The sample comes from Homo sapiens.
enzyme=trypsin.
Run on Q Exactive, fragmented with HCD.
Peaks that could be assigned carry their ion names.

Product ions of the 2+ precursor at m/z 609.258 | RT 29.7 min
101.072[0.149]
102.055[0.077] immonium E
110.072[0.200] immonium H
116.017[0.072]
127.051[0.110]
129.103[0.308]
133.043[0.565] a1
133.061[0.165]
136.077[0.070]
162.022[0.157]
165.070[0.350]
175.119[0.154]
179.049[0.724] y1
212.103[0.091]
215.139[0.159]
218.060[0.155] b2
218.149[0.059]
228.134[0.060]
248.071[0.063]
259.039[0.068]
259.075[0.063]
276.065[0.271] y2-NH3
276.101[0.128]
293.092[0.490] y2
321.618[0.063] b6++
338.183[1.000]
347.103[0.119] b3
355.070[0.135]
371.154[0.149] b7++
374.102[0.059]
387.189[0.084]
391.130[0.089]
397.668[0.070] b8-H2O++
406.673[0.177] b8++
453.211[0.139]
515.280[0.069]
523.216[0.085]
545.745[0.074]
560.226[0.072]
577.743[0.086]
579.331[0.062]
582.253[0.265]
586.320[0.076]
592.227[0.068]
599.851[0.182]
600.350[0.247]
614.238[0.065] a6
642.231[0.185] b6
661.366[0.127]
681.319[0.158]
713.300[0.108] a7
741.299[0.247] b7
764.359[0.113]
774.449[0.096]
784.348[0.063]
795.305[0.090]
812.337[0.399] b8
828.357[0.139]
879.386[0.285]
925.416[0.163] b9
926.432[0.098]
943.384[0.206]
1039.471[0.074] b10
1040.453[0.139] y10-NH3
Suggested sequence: C[Carbamidomethyl]GETGHVAINC[Carbamidomethyl] - 99%
Monoisotopic mass: 1216.4965 Da | Protein's organism: Homo sapiens | Termini: one end was not made by the enzyme | Order not fixed by the main ion series: C1-G2, T4-H6